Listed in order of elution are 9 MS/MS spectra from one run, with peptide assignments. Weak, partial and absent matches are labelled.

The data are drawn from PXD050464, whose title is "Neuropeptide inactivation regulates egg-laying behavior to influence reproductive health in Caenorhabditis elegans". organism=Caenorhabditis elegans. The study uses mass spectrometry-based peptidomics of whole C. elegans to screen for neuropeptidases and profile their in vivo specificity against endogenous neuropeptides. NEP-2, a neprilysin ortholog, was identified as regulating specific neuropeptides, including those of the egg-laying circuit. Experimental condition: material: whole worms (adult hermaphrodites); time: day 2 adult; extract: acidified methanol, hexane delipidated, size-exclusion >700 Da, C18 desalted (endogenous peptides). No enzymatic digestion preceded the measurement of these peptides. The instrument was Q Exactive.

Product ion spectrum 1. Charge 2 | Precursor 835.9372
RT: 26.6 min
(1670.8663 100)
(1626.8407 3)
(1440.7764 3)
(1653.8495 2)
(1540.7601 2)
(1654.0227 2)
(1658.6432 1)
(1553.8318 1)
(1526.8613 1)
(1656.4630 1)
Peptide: TEGLSRASANAYYRL-[Amidated] (prob. 60%)
Assignments:
  1440.7764 y13
  1540.7601 b14
  1670.8663 prec

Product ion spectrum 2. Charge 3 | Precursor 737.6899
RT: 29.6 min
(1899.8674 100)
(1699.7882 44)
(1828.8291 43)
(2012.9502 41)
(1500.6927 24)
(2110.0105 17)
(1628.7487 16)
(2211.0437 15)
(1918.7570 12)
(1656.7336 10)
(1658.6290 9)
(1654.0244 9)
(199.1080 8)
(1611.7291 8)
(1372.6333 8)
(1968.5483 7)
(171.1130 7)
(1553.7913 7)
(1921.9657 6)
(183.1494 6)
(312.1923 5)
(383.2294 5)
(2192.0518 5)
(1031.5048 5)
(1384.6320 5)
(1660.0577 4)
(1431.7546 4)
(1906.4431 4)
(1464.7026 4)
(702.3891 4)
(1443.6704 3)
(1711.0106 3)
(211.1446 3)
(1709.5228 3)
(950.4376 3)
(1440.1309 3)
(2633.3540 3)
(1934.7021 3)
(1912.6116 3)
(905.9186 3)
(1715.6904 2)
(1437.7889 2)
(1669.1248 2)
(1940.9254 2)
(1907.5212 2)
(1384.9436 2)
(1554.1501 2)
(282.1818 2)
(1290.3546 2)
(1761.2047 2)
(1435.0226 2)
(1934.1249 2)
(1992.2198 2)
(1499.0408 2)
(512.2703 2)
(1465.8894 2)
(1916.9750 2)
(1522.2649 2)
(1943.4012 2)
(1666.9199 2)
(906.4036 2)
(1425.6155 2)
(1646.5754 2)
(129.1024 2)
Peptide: TPIAEAQGAPEDVDDRRELE (prob. 99%)
Modifications: none | Bond coverage: 11 of 19 | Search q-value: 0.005 | From protein: Neuropeptide-Like Protein (nlp-9, H2KZL2) | Taxon: Caenorhabditis elegans | Order not shown by the fragments: P10-D12, V13-D15, R16-E20
Assignments:
  702.3891 y5
  1031.5048 y8 +VDD
  1372.6333 y11 +PED
  1443.6704 y12 +A
  1500.6927 y13 +G
  1628.7487 y14 +Q
  1699.7882 y15 +A
  1828.8291 y16 +E
  1899.8674 y17 +A
  950.4376 y17²⁺
  2012.9502 y18 +I
  2110.0105 y19 +P
  199.1080 b2 +TP
  312.1923 b3 +I
  383.2294 b4 +A
  512.2703 b5 +E
  1611.7291 y14-NH3
  905.9186 y16-H2O²⁺
  906.4036 y16-NH3²⁺
  171.1130 a2
  2211.0437 prec
  183.1494 PI-CO internal
  211.1446 PI internal
  282.1818 PIA internal

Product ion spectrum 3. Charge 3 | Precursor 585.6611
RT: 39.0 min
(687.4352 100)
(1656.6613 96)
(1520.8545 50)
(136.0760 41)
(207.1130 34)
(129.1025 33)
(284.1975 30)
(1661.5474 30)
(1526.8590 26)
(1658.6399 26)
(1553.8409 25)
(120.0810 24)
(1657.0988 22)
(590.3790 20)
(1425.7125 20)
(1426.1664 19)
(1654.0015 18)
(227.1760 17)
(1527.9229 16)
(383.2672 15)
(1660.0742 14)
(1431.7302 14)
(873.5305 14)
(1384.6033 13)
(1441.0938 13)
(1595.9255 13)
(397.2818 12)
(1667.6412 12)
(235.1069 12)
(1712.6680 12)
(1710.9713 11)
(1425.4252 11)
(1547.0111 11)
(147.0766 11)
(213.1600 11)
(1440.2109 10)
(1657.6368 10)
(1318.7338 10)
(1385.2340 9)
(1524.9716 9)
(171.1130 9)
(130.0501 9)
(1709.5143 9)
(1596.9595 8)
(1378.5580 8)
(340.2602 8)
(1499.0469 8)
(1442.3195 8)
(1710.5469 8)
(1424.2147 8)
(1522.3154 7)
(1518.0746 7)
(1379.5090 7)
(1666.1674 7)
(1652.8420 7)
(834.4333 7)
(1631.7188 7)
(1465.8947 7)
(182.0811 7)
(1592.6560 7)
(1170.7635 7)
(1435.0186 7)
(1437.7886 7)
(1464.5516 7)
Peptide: AYFDEKKSVPGVLRF-[Amidated] (prob. 90%)
Modifications: amidation on the C-terminus | Bond coverage: 4 of 14 | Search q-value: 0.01 | From protein: FMRFamide-like neuropeptide 18 (flp-18, Q9N4V0) | Taxon: Caenorhabditis elegans | Order not shown by the fragments: A1-Y2, F3-K7, S8-V9, G11-F15
Assignments:
  590.3790 y5
  687.4352 y6 +P
  873.5305 y8 +SV
  1520.8545 y13
  235.1069 b2 +AY
  207.1130 a2
  120.0810 imm. F
  136.0760 imm. Y

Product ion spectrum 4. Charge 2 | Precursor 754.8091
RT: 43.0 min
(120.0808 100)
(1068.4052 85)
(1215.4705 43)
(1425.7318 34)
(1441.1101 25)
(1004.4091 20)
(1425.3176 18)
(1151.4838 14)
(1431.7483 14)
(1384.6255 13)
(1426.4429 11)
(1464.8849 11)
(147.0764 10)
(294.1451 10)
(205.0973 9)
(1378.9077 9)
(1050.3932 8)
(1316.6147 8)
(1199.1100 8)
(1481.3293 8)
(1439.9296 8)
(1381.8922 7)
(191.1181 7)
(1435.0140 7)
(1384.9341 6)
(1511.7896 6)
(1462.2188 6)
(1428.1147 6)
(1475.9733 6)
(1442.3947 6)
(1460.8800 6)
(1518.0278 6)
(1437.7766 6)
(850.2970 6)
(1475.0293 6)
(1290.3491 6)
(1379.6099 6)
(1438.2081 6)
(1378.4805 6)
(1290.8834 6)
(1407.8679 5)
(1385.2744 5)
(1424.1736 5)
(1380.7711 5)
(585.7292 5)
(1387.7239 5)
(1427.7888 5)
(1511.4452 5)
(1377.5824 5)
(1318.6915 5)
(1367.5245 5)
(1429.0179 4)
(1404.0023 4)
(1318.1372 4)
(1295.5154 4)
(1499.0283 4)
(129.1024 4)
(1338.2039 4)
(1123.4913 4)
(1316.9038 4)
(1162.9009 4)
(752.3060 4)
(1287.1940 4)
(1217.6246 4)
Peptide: AFDRM[Oxidation]DNSDFFGA (prob. 90%)
Modifications: oxidation on M5 | Bond coverage: 4 of 12 | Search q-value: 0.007 | From protein: Neuropeptide-like protein nlp-8 (nlp-8, Q93409) | Taxon: Caenorhabditis elegans | Order not shown by the fragments: A1-D6, N7-D9, G12-A13
Assignments:
  147.0764 y2 +GA
  294.1451 y3 +F
  752.3060 b6
  1068.4052 b9 +NSD
  1215.4705 b10 +F
  1004.4091 b9-CH4SO
  1050.3932 b9-H2O
  191.1181 a2
  120.0808 imm. F

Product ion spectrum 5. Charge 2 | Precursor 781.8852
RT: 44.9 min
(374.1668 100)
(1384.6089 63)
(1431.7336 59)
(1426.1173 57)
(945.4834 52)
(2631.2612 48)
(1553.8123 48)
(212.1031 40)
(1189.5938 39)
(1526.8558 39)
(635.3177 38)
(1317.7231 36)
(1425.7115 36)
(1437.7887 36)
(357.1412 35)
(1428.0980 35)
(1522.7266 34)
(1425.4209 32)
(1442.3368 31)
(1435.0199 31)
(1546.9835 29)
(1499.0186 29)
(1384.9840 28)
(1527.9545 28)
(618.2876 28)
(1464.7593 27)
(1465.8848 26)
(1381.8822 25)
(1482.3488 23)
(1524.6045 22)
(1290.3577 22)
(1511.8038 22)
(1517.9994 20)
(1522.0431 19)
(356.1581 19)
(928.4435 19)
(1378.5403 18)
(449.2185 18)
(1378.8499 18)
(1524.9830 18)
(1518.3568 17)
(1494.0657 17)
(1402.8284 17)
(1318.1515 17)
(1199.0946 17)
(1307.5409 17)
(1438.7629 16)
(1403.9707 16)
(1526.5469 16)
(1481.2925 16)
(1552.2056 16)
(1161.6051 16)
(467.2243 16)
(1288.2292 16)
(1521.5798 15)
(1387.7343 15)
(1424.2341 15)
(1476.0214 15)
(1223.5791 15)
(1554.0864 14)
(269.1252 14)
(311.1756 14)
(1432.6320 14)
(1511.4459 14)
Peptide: PGGGPTPAPNVPFPNGS (prob. 90%)
Modifications: none | Bond coverage: 6 of 16 | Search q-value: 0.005 | From protein: Mediator of RNA polymerase II transcription subunit 15 (mdt-15, Q21955) | Taxon: Caenorhabditis elegans | Order not shown by the fragments: P1-G3, P5-T6, P7-A8, P9-V11, P12-F13, P14-S17
Assignments:
  374.1668 y4
  618.2876 y6 +PF
  928.4435 y9 +PNV
  212.1031 b3 +PGG
  269.1252 b4 +G
  467.2243 b6 +PT
  635.3177 b8 +PA
  945.4834 b11 +PNV
  1189.5938 b13 +PF
  356.1581 y4-H2O
  357.1412 y4-NH3
  449.2185 b6-H2O
  1161.6051 a13

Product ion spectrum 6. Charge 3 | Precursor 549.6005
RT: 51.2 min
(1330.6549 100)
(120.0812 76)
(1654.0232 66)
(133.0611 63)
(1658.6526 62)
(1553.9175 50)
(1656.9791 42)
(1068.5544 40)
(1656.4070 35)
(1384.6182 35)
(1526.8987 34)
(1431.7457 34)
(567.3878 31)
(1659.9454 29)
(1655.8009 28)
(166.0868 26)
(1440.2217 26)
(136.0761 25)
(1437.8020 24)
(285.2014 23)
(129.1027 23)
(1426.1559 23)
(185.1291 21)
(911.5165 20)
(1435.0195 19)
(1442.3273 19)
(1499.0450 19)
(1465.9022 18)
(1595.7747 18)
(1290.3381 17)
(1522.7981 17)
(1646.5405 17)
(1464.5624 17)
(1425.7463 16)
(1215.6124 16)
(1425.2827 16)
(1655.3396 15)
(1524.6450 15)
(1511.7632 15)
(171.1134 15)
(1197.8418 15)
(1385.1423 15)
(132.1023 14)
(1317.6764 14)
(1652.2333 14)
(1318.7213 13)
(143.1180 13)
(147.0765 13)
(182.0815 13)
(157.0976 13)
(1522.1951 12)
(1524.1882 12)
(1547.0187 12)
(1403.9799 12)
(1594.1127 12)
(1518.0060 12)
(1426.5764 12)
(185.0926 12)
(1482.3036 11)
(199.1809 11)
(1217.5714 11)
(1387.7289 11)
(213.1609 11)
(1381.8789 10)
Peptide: DAHKFGLGLEFDPSN (prob. 90%)
Modifications: none | Bond coverage: 4 of 14 | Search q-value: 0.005 | From protein: Probable voltage-dependent anion-selective channel (vdac-1, Q21752) | Taxon: Caenorhabditis elegans | Order not shown by the fragments: D1-E10, P13-S14
Assignments:
  133.0611 y1 +N
  1068.5544 b10
  1215.6124 b11 +F
  1330.6549 b12 +D
  120.0812 imm. F

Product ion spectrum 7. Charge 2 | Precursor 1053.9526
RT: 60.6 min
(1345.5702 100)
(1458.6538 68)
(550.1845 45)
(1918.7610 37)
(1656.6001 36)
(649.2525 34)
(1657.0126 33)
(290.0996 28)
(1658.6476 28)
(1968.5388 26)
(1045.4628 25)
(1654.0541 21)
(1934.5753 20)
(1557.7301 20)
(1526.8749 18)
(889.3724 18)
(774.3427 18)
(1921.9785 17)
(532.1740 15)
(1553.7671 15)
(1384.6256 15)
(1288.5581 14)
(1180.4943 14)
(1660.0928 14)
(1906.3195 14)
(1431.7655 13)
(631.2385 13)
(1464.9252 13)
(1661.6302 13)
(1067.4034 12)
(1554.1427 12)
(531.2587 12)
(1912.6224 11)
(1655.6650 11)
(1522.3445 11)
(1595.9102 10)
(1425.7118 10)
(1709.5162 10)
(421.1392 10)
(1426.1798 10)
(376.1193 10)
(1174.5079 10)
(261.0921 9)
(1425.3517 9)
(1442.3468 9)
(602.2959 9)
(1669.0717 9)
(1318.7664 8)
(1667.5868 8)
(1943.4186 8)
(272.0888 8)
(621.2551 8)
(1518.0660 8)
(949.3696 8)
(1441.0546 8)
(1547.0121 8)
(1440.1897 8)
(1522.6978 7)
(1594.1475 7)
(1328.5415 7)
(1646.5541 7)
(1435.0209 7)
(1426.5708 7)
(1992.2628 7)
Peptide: SSDMEVIGNEGVDGDAHDLF (prob. 99%)
Modifications: none | Bond coverage: 12 of 19 | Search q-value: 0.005 | From protein: FMRFamide-like neuropeptides 6 (flp-6, Q19165) | Taxon: Caenorhabditis elegans | Order not shown by the fragments: S1-D3, G11-V12, G14-D15, H17-F20
Assignments:
  531.2587 y4
  602.2959 y5 +A
  774.3427 y7 +GD
  889.3724 y8 +D
  1045.4628 y10 +GV
  1174.5079 y11 +E
  1288.5581 y12 +N
  1345.5702 y13 +G
  1458.6538 y14 +I
  1557.7301 y15 +V
  290.0996 b3 +SSD
  421.1392 b4 +M
  550.1845 b5 +E
  649.2525 b6 +V
  1328.5415 y13-NH3
  272.0888 b3-H2O
  532.1740 b5-H2O
  631.2385 b6-H2O
  621.2551 a6
  261.0921 ME internal
  376.1193 DME internal

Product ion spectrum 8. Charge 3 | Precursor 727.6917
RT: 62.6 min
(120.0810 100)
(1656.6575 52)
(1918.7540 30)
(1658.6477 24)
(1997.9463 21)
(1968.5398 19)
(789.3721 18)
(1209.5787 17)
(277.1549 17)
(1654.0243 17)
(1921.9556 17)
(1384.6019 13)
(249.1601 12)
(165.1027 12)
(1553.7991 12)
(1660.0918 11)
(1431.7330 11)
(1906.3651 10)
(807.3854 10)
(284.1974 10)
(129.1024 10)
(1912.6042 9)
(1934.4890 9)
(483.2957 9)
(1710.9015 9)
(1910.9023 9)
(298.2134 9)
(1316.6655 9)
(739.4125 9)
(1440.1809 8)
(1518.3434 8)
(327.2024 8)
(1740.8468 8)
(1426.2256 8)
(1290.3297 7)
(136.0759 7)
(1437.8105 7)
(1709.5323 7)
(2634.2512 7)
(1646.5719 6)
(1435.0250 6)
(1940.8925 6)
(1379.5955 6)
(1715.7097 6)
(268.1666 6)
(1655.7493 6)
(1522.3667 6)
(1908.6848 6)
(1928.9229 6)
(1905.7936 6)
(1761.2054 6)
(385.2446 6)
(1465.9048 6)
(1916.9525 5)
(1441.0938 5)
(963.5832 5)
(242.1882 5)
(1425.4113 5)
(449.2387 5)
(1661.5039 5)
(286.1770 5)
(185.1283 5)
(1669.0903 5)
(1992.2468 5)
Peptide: LYLKQADFDDPRMFTSSF (prob. 60%)
Assignments:
  277.1549 b2 +LY
  1209.5787 b10
  1740.8468 b14
  1928.9229 b16 +TS
  1910.9023 b16-H2O
  1997.9463 b17-H2O
  249.1601 a2
  120.0810 imm. F
  136.0759 imm. Y

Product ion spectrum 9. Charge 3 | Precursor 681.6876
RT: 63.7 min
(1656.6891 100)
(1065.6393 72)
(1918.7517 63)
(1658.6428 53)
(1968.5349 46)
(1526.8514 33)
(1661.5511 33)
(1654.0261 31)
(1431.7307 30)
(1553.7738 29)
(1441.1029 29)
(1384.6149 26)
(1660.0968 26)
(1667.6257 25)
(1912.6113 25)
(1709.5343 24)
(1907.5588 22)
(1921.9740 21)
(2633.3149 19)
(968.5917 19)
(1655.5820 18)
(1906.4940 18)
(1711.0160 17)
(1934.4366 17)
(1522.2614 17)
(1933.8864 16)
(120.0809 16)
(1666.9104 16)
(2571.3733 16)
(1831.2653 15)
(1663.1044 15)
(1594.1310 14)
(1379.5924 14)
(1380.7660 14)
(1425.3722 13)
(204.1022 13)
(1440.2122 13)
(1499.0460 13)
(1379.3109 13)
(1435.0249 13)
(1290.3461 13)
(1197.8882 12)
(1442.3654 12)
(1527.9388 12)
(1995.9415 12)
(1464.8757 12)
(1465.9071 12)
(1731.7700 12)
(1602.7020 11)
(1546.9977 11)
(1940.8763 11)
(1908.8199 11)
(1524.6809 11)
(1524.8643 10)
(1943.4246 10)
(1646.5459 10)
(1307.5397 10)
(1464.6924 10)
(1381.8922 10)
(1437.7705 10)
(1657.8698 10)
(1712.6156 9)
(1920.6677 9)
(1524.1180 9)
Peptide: SSIMTDDVEPPQLLTRQL (prob. 60%)
Assignments:
  968.5917 y8
  1065.6393 y9 +P